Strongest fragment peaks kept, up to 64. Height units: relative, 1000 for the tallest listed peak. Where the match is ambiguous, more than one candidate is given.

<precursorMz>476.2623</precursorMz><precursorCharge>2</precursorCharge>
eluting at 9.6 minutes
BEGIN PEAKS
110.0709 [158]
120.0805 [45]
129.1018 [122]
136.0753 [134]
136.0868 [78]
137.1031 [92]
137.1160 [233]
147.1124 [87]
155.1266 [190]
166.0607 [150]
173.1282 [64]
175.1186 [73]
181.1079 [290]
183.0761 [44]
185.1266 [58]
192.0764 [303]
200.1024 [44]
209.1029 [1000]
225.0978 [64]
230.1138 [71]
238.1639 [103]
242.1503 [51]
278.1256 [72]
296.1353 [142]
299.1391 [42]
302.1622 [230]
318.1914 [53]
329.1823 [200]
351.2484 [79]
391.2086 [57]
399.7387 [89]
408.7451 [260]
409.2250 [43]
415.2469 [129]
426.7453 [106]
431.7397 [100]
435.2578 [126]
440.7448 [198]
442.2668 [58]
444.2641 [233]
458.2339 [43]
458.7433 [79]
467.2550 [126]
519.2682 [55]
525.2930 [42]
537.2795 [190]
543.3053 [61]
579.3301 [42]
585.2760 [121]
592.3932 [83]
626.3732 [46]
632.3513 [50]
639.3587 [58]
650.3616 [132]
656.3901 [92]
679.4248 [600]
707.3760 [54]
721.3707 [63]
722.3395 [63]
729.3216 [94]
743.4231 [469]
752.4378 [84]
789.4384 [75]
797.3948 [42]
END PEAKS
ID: AHSIQIM[Oxidation]K[Label:13C(6)15N(2)], 0.99
PTMs: oxidation on M7 and a heavy SILAC label on K8
Matched intensity: 70%
From protein: Large ribosomal subunit protein eL20 (RPL18A, Q02543)
Protein positions: 121-128
Organism: Homo sapiens
Order not shown by the fragments: none
Interpreted peaks:
* 110.0709 = imm H
* 137.1160 = y1-H2O
* 155.1266 = y1
* 181.1079 = a2
* 209.1029 = b2
* 225.0978 = internal-HS
* 238.1639 = y2-CH4SO
* 242.1503 = internal-IQ
* 278.1256 = b3-H2O
* 296.1353 = b3
* 302.1622 = y2
* 329.1823 = internal-SIQ
* 351.2484 = y3-CH4SO
* 391.2086 = b4-H2O
* 408.7451 = y7-CH4SO++
* 409.2250 = b4
* 415.2469 = y3
* 431.7397 = y7-H2O++
* 440.7448 = y7++
* 442.2668 = internal-SIQI
* 444.2641 = parent-CH4SO++
* 467.2550 = parent-H2O++
* 519.2682 = b5-H2O
* 525.2930 = y4-H2O
* 537.2795 = b5
* 543.3053 = y4
* 592.3932 = y5-CH4SO
* 632.3513 = b6-H2O
* 639.3587 = y5-NH3
* 650.3616 = b6
* 656.3901 = y5
* 679.4248 = y6-CH4SO
* 743.4231 = y6
* 797.3948 = b7

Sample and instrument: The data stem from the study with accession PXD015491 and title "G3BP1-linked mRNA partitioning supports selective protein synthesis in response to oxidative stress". The biological source of the sample is Homo sapiens. The sample: strain: PC-3; material: cells; extract: streptavidin pull-down of APEX-biotinylated proteins; silac mix: light empty-vector APEX control and heavy APEX-G3BP1. enzyme=trypsin. Fragmentation by HCD; spectra measured on Orbitrap Fusion Lumos.